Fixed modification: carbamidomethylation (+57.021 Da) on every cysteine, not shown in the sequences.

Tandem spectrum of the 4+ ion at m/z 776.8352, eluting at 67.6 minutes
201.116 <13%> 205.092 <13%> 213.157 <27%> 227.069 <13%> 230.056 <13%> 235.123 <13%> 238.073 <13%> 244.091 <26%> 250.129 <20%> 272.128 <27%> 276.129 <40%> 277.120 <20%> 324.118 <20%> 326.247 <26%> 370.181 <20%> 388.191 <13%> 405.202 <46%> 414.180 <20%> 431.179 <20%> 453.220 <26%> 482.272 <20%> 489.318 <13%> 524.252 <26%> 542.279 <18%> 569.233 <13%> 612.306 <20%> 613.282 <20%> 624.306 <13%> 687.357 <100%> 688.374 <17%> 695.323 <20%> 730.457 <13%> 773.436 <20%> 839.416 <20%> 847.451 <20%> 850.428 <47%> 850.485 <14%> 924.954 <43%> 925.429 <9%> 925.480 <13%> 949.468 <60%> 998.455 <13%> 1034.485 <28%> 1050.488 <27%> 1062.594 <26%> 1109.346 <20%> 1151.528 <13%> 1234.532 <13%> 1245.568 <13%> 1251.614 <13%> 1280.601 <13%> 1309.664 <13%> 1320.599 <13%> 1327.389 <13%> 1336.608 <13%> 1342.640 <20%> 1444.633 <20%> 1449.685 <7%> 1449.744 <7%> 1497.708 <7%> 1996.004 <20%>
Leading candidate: DQGSCGSCWAFGAAEAISDRYCIHSNGK (fairly high)
Formula: C128H190N40O45S3
Monoisotopic mass: 3103.2971 Da
Error: +4.7 ppm
Intensity explained: 16%
Cleavages seen: 7 of 27
Order not fixed by the main ion series: D1-Q2, G3-A10, G12-A16, S18-I23, S25-K28
Fragment matches: b2-NH3 (227.069), b2 (244.091), y4 (405.202), y5-H2O (524.252), y5 (542.279), y17(2+) (924.954), y18(2+) (998.455), y11 (1336.608), y12 (1449.685)

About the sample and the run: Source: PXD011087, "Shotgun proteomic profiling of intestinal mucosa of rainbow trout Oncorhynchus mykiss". The sample was sourced from Oncorhynchus mykiss. Experimental condition: material: posterior intestinal mucosa; treatment: Yersinia ruckeri biotype 1 (CSF007-82) bath exposure; time: 3 days post exposure; extract: FASP tryptic digest. The protease here was trypsin. Measured on TripleTOF 5600.